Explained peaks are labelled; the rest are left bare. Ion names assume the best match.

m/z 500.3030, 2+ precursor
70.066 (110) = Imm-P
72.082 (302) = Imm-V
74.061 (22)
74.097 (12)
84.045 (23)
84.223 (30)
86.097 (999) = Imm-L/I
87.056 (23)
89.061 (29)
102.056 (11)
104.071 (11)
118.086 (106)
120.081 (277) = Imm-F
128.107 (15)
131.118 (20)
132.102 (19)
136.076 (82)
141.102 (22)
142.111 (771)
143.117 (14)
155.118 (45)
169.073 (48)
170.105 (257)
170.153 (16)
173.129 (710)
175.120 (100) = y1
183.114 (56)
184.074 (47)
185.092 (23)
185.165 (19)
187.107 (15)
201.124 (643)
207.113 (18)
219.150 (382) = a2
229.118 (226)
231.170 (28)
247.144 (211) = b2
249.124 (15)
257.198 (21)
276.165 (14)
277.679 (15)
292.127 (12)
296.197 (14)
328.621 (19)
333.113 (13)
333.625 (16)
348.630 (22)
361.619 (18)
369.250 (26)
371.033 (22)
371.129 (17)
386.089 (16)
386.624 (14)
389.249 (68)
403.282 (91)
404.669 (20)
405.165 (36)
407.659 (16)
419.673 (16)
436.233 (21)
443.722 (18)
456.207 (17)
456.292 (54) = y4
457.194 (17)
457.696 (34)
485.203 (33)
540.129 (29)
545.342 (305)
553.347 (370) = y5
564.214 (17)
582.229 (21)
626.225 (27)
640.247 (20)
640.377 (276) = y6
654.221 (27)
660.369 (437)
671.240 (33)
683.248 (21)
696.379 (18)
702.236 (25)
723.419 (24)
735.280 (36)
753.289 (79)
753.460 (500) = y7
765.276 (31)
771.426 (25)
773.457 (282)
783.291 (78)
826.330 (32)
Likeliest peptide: FVISPPALR
Confidence: good, 95%
Mods: none
Chemical formula: C48H78N12O11
Calculated mass: 998.5913 Da
Error: +0.1 ppm
Matched intensity: 39%
Protein: Protein ELYS (AHCTF1, Q8WYP5)
Precursor neutral mass: 998.591 Da
Residues whose order the peaks leave open: F1-V2, P6-L8

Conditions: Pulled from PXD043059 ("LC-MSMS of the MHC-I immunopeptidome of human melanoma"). The material is from Homo sapiens. Recorded for this sample: extract: MHC class I immunoprecipitated peptides. Protease: none. MS/MS acquired on orbitrap.